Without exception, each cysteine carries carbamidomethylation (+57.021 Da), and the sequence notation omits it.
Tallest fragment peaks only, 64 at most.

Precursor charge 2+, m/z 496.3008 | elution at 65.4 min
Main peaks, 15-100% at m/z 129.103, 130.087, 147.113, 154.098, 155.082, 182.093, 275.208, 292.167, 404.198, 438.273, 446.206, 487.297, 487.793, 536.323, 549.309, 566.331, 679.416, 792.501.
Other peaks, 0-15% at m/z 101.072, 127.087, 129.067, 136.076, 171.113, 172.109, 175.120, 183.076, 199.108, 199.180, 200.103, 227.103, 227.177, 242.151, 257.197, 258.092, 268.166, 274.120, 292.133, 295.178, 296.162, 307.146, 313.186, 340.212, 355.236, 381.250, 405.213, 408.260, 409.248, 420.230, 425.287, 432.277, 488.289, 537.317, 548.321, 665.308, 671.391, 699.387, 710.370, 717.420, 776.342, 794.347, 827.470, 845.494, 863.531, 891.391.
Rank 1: QALLQYKK 99%
PTMs: none
Chemical formula: C46H78N12O12
Calculated mass: 990.5862 Da
Backbone bonds with an ion: 7 of 7
From protein: Peptidyl-prolyl cis-trans isomerase FKBP4 (FKBP4, Q02790)
Location: 288-295
Order taken from the database: none
Peak assignments: y1-H2O+ (129.103); parent-NH3++ (487.793); parent-H2O++ (487.297); y5+ (679.416); y1+ (147.113); y1-NH3+ (130.087); y4+ (566.331); b5-H2O+ (536.323); b2-H2O+ (182.093); y6+ (792.501); internal-YK (292.167); y4-NH3+ (549.309); y3+ (438.273); y2+ (275.208); a2+ (172.109); b3+ (313.186); b2+ (200.103); b6-H2O+ (699.387); b3-H2O+ (295.178); a1+ (101.072); internal-LQ (242.151); b4-H2O+ (408.260); internal-LLQ (355.236); y4-H2O+ (548.321); imm. Y (136.076); b3-NH3+ (296.162); b4-NH3+ (409.248); y7+ (863.531); b2-NH3+ (183.076); b7+ (845.494); internal-LL (227.177); internal-LQY (405.213); y5++ (340.212); internal-LL-CO (199.180); y2-H2O+ (257.197); y7++ (432.277)

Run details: This sample is of Homo sapiens origin. Sample conditions: material: cell line; strain: PEO1. Protease used: trypsin. Fragmentation = HCD.